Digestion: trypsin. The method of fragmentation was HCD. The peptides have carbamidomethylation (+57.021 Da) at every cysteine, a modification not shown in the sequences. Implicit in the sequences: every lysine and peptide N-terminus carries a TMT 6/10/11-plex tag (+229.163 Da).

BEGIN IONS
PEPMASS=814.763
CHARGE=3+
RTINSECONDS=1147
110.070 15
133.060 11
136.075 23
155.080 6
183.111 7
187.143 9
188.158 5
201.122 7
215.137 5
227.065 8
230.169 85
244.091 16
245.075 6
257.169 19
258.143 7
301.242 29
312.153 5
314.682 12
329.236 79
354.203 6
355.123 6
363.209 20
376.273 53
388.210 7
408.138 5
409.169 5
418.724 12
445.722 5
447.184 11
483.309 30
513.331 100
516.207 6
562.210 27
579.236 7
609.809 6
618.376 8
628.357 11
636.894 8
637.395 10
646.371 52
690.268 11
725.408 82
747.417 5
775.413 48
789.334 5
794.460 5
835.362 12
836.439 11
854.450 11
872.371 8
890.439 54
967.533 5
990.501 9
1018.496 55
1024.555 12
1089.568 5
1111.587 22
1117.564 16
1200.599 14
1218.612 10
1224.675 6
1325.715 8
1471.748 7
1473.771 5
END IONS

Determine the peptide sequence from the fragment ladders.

The precursor is at m/z 814.763, its charge is 3+, and its neutral mass is 2441.267 Da.

y ladder (C-terminus first), start = water + proton (19.018):
y1 376.273: +357.255 = K(+229.16)
y2 513.331: +137.058 = H
y3 628.357: +115.026 = D
y4 725.408: +97.051 = P
y5 854.450: +129.042 = E
y6 967.533: +113.083 = L/I
y7 1024.555: +57.022 = G
y8 1111.587: +87.032 = S
y9 1224.675: +113.088 = L/I
y10 1325.715: +101.040 = T
Spacing between the final y ion and MH+: 1116.56 = a gap, not read here

The b series goes from the N-terminus, and its starting value is a proton (1.007):
b1 329.236: +328.229 = V with the terminal +229.16
b3 483.309: +154.073 = maybe G + P; order not shown
b4 646.371: +163.062 = Y
b5 775.413: +129.042 = E
b6 890.439: +115.026 = D
b7 1018.496: +128.057 = Q
b8 1117.564: +99.068 = V
b9 1218.612: +101.048 = T

Together the steps give V[gap 154.073]YEDQVTLSGLEPDHK, with each open stretch written as its mass. Leu and Ile weigh the same, so both are written L.

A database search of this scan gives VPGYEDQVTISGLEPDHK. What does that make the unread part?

PG weighs 154.074, for the gap of 154.073.
Its calculated mass is 2441.284 Da, and the precursor gives 2441.267.

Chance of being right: 99%
What each peak is: 110.070 = H immonium; 136.075 = Y immonium; 155.080 = int. PG; 183.111 = int. VT-H2O; 187.143 = int. TI-CO; 201.122 = int. VT; 215.137 = int. TI; 227.065 = int. ED-H2O; 230.169 = intact tag; 244.091 = int. DQ; 245.075 = int. ED; 257.169 = y2++; 258.143 = int. ISG; 301.242 = a1+; 314.682 = y3++; 329.236 = b1+; 354.203 = y4-H2O++; 363.209 = y4++; 376.273 = y1+; 408.138 = int. YED; 418.724 = y5-H2O++; 447.184 = int. PGYE; 483.309 = b3+; 513.331 = y2+; 562.210 = int. PGYED; 618.376 = a4+; 628.357 = y3+; 646.371 = b4+; 690.268 = int. PGYEDQ; 725.408 = y4+; 747.417 = a5+; 775.413 = b5+; 836.439 = y5-H2O+; 854.450 = y5+; 890.439 = b6+; 967.533 = y6+; 990.501 = a7+; 1018.496 = b7+; 1024.555 = y7+; 1089.568 = a8+; 1111.587 = y8+; 1117.564 = b8+; 1200.599 = b9-H2O+; 1218.612 = b9+; 1224.675 = y9+; 1325.715 = y10+